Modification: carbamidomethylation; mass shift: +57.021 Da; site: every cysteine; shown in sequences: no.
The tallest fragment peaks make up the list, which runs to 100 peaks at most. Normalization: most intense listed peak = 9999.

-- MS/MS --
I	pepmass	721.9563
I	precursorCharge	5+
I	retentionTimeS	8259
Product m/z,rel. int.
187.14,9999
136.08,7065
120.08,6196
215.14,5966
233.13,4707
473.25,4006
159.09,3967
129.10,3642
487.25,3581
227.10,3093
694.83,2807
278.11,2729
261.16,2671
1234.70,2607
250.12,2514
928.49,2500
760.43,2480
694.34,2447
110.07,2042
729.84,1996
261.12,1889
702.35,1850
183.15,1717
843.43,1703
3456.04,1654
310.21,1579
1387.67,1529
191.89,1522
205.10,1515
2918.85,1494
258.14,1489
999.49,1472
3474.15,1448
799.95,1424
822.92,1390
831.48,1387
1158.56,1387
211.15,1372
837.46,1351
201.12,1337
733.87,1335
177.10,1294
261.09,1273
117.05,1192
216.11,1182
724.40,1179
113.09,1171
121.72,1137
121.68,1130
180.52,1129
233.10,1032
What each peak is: 120.08 is imm(F) | 129.10 is y1-H2O | 136.08 is imm(Y) | 159.09 is imm(W) | 177.10 is a2 | 205.10 is b2 | 258.14 is y2-NH3 | 487.25 is y4 | 694.34 is y12 2+ | 702.35 is int(PEISFQ) | 729.84 is y13 2+ | 822.92 is y15 2+ | 999.49 is y9 | 1387.67 is y12
Best match: GFPEISFQPSSAVVVTWESVAPYQGPSRDPDQK, probability 60%; alternatively other, probability 40%

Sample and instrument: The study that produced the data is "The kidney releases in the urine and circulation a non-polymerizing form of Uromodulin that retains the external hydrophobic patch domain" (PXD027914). The biological source of the sample is Homo sapiens. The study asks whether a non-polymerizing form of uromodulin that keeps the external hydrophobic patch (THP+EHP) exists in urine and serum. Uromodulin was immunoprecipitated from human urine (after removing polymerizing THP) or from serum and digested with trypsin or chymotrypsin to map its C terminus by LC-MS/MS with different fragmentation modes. Recorded for this sample: material: urine; method: Orbitrap Exploris 480, FAIMS 3 compensation voltages, 180 min gradient. Digestion: trypsin. The fragments were produced by HCD.